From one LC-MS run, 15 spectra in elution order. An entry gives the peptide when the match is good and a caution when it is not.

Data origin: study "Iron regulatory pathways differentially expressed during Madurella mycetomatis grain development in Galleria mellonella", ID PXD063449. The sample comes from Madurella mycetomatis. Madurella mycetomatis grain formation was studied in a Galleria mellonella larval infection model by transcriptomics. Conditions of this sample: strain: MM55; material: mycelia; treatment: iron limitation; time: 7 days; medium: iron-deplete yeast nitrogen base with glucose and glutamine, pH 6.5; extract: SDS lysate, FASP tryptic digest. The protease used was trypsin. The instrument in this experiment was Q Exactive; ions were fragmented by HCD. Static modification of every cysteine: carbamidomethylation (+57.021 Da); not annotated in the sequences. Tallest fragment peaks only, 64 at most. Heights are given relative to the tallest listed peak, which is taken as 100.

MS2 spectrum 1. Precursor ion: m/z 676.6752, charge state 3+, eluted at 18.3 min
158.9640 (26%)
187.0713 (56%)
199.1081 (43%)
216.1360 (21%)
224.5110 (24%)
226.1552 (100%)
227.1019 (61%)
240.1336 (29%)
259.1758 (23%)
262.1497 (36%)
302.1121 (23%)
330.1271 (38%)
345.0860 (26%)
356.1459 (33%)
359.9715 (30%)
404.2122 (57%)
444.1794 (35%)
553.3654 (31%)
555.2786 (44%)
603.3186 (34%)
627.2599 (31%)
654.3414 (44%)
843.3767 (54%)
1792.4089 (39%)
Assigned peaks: no ion series assigned
Best match: no peptide assigned
Precursor neutral mass: 2027.004 Da

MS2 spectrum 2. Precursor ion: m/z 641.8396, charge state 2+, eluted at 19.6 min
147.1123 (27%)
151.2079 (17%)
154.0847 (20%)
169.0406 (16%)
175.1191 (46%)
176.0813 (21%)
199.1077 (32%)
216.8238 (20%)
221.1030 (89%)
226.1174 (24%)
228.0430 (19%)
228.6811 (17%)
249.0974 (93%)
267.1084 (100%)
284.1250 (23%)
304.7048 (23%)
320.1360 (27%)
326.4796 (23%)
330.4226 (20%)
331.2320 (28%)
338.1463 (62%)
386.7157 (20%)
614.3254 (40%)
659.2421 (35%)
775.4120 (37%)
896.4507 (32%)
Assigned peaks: no ion series assigned
Best match: no peptide assigned
Precursor neutral mass: 1281.665 Da

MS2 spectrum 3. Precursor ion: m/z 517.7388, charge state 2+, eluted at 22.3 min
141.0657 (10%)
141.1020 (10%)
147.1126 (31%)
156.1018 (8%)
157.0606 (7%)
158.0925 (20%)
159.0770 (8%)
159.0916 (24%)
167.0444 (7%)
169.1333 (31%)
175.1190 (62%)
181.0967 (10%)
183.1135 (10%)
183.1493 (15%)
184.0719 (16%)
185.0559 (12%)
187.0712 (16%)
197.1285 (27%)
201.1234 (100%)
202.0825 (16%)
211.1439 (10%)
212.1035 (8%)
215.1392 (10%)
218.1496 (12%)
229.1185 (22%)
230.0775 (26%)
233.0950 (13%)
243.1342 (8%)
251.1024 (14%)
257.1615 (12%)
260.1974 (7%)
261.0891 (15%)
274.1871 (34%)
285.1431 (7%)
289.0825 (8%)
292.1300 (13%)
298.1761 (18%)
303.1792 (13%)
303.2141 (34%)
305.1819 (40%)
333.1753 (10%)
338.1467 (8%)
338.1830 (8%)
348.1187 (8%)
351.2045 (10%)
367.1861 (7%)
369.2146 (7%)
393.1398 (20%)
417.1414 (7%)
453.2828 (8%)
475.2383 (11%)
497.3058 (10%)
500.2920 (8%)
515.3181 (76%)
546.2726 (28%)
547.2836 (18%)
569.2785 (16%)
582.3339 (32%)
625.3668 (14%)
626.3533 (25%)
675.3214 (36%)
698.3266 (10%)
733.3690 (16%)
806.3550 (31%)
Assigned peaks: y1+ +R (175.1190) | y2+ +Y (338.1830) | y3+ +H (475.2383) | y4+ +A (546.2726) | y5+ +E (675.3214) | y6+ +M (806.3550) | b2+ +DI (229.1185) | y1-NH3+ (158.0925) | a2+ (201.1234) | int(EAH) (338.1467)
Best match: DIMEAHYR, probability 90%
Precursor neutral mass: 1033.463 Da
Order taken from the database: D1-I2

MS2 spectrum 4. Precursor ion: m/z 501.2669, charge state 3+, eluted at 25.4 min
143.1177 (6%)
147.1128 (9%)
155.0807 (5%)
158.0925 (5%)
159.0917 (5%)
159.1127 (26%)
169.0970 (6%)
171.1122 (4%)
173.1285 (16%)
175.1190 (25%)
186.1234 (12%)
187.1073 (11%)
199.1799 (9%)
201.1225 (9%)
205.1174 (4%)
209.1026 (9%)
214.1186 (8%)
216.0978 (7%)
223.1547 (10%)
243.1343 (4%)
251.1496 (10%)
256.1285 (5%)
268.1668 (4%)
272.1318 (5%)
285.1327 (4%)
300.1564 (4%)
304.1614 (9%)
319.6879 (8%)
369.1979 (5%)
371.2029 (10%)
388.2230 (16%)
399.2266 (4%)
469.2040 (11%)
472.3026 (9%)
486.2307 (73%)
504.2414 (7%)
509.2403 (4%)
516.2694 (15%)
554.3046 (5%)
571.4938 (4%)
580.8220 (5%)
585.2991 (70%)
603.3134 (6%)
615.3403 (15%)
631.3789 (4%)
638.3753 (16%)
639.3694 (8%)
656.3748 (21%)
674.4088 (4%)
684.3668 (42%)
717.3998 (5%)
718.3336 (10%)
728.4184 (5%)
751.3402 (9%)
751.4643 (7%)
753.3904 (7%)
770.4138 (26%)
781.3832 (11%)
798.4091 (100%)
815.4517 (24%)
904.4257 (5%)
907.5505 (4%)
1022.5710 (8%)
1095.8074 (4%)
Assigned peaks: y1+ +R (175.1190) | y3+ +VN (388.2230) | y5+ +HI (638.3753) | y5++ (319.6879) | y6+ +I (751.4643) | y8+ +GV (907.5505) | y9+ +D (1022.5710) | b8+ (751.3402) | y1-NH3+ (158.0925) | y2-NH3+ (272.1318) | y3-NH3+ (371.2029) | y12-H2O++ (656.3748)
Best match: DGVAHDGVIHIVNR, probability 80%
Precursor neutral mass: 1500.779 Da

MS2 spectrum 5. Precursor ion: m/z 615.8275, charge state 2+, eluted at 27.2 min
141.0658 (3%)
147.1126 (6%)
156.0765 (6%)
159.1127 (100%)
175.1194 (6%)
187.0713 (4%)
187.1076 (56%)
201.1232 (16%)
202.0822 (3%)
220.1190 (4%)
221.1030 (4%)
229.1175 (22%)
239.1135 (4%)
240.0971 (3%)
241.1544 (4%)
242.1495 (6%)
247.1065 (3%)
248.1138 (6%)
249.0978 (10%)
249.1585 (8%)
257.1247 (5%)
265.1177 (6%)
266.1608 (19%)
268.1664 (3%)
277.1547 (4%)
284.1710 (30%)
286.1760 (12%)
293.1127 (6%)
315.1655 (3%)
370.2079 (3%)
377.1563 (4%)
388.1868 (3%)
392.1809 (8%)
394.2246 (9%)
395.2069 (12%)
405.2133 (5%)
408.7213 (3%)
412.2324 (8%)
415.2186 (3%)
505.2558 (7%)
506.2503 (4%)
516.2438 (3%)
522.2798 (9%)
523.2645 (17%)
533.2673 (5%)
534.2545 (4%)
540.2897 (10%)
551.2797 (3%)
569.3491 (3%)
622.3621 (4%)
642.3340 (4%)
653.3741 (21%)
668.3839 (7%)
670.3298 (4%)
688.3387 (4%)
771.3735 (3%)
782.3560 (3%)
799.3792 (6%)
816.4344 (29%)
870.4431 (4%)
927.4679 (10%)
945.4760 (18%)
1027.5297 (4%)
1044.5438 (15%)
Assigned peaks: no ion series assigned
Best match: no reliable match
Precursor neutral mass: 1229.640 Da

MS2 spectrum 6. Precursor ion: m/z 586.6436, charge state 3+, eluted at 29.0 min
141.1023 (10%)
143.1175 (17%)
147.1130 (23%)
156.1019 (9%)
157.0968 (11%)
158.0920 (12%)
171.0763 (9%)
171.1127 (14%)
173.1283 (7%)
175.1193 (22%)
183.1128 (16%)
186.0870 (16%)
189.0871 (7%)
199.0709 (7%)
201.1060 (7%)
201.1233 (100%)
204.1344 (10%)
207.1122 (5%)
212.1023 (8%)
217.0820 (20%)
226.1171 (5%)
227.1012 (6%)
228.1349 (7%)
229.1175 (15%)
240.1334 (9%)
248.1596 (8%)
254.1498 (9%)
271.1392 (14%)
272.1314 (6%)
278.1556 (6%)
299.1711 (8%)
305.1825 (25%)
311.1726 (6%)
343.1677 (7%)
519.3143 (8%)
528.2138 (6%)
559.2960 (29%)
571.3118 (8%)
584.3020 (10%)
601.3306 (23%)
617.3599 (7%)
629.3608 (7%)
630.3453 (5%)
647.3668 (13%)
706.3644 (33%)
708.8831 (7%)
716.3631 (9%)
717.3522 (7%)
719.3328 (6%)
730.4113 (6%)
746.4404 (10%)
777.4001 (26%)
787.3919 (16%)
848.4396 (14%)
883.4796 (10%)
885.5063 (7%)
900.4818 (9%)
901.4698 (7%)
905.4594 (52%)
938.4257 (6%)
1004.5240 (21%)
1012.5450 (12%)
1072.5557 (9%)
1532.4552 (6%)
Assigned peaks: y1+ +K (147.1130) | y2+ +T (248.1596) | y3+ +G (305.1825) | y5+ +TL (519.3143) | y6+ +Q (647.3668) | y7+ +V (746.4404) | y9+ +EH (1012.5450) | b2+ +DL (229.1175) | y6-H2O+ (629.3608) | y6-NH3+ (630.3453) | a2+ (201.1233) | int(LNA) (299.1711)
Best match: DLNAGFKEHVQTLGTK, probability 99%
Precursor neutral mass: 1756.909 Da
Order taken from the database: D1-L2, N3-K7, E8-H9, T12-L13

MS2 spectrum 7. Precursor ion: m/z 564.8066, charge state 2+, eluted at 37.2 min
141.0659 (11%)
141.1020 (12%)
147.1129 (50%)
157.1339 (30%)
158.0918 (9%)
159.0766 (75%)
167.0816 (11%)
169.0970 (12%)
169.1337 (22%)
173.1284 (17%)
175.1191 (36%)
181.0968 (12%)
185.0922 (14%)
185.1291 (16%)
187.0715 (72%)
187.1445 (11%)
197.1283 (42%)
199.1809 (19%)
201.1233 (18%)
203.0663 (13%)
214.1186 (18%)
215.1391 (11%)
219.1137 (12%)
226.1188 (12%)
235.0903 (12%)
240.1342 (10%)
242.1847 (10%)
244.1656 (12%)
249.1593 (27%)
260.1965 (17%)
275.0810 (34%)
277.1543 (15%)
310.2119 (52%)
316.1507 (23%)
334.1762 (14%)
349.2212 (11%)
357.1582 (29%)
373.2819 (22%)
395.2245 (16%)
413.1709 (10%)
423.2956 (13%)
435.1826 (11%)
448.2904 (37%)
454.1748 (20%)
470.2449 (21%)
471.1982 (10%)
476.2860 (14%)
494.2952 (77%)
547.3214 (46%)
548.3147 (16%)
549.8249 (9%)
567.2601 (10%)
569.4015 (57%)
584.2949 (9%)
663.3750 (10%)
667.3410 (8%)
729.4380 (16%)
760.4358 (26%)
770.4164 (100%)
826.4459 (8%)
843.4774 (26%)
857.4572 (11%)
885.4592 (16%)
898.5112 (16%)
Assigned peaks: y1+ +K (147.1129) | y2+ +I (260.1965) | y3+ +L (373.2819) | y5+ +PV (569.4015) | y6+ +C (729.4380) | y7+ +N (843.4774) | b2+ +DA (187.0715) | y2-H2O+ (242.1847) | y7-NH3+ (826.4459) | a2+ (159.0766) | int(PVL) (310.2119) | int(CPV) (357.1582) | int(PVLI) (423.2956) | int(CPVL) (470.2449)
Best match: DAVNCPVLIK, probability 95%
Precursor neutral mass: 1127.599 Da
Order taken from the database: D1-A2, P6-V7

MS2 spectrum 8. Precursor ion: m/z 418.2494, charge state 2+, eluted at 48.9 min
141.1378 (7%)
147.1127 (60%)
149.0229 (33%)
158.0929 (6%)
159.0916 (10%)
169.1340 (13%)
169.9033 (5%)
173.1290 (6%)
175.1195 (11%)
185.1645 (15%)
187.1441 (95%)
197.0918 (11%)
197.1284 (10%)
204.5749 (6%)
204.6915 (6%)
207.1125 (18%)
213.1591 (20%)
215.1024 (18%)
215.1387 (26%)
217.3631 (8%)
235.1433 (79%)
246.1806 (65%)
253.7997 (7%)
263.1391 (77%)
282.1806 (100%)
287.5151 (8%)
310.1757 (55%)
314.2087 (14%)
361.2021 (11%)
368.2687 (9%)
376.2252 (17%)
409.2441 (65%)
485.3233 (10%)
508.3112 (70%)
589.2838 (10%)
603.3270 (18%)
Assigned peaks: y1+ +K (147.1127) | y2+ +V (246.1806) | y3+ +Y (409.2441) | y4+ +V (508.3112) | b2+ +(+42.01)-AT (215.1024) | b2-H2O+ (197.0918) | b3-H2O+ (310.1757) | int(TIV) (314.2087) | int(IVY) (376.2252)
Best match: (+42.01)-ATIVYVK, probability 90%
Precursor neutral mass: 834.484 Da
Order taken from the database: A1-T2

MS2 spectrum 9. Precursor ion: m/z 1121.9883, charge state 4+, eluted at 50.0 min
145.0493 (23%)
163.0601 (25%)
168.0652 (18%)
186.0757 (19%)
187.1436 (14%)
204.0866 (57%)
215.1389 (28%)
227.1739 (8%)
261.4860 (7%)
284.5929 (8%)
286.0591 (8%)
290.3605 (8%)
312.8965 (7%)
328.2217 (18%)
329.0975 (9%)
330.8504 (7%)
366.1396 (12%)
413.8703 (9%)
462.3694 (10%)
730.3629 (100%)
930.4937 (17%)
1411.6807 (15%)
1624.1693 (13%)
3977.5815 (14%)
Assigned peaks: no ion series assigned
Best match: no confident match
Precursor neutral mass: 4483.924 Da

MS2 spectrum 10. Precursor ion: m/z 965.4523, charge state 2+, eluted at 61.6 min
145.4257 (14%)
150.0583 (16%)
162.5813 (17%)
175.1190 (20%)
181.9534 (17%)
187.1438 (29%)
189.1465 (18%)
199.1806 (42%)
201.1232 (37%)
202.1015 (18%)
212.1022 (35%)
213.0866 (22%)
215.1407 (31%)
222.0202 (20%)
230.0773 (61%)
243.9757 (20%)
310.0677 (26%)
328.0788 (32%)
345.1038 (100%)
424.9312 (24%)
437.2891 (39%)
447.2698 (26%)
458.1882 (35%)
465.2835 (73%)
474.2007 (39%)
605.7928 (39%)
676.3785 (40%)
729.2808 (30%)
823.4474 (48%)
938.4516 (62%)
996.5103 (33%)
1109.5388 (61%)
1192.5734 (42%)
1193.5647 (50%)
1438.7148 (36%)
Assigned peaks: no ion series assigned
Best match: none found
Precursor neutral mass: 1928.890 Da

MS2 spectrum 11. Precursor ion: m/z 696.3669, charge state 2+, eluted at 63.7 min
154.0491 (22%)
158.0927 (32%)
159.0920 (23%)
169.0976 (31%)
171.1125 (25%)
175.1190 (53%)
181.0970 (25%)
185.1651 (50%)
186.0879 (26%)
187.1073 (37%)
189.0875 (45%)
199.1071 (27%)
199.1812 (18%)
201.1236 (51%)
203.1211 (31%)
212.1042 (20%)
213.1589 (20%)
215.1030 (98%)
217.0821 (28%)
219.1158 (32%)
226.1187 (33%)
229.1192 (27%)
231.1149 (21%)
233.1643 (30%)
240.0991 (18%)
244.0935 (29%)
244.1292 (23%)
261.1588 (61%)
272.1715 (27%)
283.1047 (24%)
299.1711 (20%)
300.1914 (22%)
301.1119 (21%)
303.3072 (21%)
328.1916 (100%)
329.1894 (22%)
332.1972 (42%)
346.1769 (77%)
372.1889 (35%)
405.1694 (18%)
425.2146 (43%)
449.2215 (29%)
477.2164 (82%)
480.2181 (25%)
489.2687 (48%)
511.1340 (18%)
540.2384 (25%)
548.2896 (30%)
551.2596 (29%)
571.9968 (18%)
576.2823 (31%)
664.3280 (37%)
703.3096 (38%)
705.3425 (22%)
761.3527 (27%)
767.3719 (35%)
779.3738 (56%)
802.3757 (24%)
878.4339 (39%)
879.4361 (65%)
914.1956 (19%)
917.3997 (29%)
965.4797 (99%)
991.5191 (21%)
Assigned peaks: y2+ +NK (261.1588) | y4+ +VE (489.2687) | y6+ +FM (767.3719) | y8+ +PT (965.4797) | b2+ +VD (215.1030) | b3+ +I (328.1916) | y2-NH3+ (244.1292) | y3-H2O+ (372.1889) | a2+ (187.1073) | a3+ (300.1914) | int(PTF) (346.1769) | int(PTFM) (477.2164)
Best match: VDIVPTFMVENK, probability 80%
Precursor neutral mass: 1390.719 Da

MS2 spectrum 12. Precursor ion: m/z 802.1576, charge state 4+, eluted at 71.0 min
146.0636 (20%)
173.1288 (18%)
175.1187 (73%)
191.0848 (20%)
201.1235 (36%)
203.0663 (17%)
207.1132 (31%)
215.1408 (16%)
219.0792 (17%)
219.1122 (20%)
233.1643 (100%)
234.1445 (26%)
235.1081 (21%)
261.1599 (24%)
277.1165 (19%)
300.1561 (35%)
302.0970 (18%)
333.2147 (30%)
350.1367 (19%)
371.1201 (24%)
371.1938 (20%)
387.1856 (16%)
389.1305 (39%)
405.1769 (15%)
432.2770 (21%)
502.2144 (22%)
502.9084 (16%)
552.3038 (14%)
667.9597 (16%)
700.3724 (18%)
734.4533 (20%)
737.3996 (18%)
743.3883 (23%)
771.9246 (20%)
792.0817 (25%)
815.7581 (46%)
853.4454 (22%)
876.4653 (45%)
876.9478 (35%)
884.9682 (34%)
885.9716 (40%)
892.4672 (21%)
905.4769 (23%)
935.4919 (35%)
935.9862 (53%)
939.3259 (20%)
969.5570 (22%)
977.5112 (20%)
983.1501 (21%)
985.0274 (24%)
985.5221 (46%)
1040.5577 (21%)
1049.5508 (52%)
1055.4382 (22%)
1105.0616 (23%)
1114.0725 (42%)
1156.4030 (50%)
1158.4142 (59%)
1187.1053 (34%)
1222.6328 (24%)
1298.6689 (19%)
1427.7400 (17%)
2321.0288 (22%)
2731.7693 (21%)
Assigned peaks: y1+ +R (175.1187) | y13++ (771.9246) | y15++ +PE (884.9682) | y16++ +T (935.4919) | y17++ +V (985.0274) | y20++ +FEQ (1187.1053) | y21++ +A (1222.6328) | b2+ +LF (261.1599) | y19-NH3++ (1105.0616) | a2+ (233.1643) | int(ADL) (300.1561) | int(DAD) (302.0970) | int(FSD) (350.1367) | int(ADLA) (371.1938) | int(SDAD) (389.1305) | int(FEQ) (405.1769) | y16++ isotope (935.9862) | y17++ isotope (985.5221)
Best match: LFSDADLAFEQVTPEGLREEVQVEATRR, probability 90%
Precursor neutral mass: 3204.601 Da
Order taken from the database: L1-F2, S3-L7, F9-Q11, P14-E15, G16-R27

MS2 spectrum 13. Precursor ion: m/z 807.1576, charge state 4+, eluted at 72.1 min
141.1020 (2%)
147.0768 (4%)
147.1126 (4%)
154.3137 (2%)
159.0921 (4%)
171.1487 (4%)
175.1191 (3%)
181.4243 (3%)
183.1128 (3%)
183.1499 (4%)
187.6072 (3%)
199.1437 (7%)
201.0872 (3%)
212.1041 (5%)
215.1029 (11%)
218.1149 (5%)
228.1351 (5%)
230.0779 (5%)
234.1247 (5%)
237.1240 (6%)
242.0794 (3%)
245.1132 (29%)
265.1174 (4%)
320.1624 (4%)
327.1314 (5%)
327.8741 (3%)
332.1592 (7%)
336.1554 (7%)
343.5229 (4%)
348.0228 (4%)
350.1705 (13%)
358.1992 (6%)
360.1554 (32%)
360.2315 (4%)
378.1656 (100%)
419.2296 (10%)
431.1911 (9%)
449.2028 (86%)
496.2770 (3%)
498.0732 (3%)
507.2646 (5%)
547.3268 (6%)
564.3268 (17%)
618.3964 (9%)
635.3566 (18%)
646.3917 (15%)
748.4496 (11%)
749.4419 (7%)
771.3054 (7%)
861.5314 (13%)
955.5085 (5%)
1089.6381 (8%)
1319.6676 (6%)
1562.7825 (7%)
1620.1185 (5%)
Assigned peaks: no ion series assigned
Best match: not identified
Precursor neutral mass: 3224.601 Da

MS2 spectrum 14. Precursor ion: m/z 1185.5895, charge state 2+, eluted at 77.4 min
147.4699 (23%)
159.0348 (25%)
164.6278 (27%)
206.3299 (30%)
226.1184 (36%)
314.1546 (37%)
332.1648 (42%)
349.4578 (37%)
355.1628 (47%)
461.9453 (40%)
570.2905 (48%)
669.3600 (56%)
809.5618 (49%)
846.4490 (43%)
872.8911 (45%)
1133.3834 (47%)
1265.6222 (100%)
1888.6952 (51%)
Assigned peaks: y4+ (570.2905) | y5+ +V (669.3600) | y10+ (1265.6222) | b3+ +LSM (332.1648) | b3-H2O+ (314.1546) | int(PAG) (226.1184) | int(PQE) (355.1628)
Best match: LSMVYTPAGGQPQEIEVFEFK, probability 60%
Precursor neutral mass: 2369.164 Da

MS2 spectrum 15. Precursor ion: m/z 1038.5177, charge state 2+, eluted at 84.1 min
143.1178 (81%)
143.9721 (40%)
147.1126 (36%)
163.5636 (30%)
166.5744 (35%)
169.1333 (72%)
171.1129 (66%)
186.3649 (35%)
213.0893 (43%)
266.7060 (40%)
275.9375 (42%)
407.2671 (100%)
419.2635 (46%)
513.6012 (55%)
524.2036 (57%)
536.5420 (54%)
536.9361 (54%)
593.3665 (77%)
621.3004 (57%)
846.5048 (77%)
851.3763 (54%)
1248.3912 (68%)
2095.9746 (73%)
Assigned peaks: y1+ +K (147.1126) | y3+ +FL (407.2671) | y5+ +SV (593.3665) | y8+ +GPV (846.5048) | b2+ +GL (171.1129) | a2+ (143.1178)
Best match: GLADVEDNGVEMGPVSVFLK, probability 90%
Precursor neutral mass: 2075.021 Da
Order taken from the database: G1-L2, A3-M12, G13-V15, S16-V17, F18-L19